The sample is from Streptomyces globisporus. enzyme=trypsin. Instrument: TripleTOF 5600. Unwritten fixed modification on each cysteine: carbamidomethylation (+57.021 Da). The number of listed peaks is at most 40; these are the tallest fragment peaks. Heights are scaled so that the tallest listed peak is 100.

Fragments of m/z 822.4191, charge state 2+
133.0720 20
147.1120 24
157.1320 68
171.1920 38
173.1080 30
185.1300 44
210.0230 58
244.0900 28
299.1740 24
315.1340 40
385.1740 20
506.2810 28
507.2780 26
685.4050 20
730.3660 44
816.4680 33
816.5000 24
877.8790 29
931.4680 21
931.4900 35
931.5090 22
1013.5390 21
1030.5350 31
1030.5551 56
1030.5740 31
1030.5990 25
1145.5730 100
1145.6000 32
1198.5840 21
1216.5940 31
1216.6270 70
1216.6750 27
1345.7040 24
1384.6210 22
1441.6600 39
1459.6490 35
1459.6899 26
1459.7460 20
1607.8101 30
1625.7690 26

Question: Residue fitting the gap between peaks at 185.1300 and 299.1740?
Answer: Gap of 114.0440 observed, consistent with residue mass 114.0429 for asparagine (N).

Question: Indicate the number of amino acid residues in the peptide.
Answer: The peptide is 15 residues long.

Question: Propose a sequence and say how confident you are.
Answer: ALNEADVDNNRATLK
Conf.: confident
Next best: none close

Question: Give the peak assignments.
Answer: y11 (1216.6270), a2 (157.1320), y9 (1030.5551), y13(2+) (730.3660), b2 (185.1300), y8 (931.4900), y7 (816.4680), y10 (1145.6000), y9-17(2+) (507.2780), y13 (1459.6899), y1 (147.1120), b3 (299.1740), b13 (1384.6210), y9-17 (1013.5390), y6-17 (685.4050)

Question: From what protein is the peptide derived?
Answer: Small ribosomal subunit protein uS9 (rpsI, A0A927GNM4), residues 130 to 144.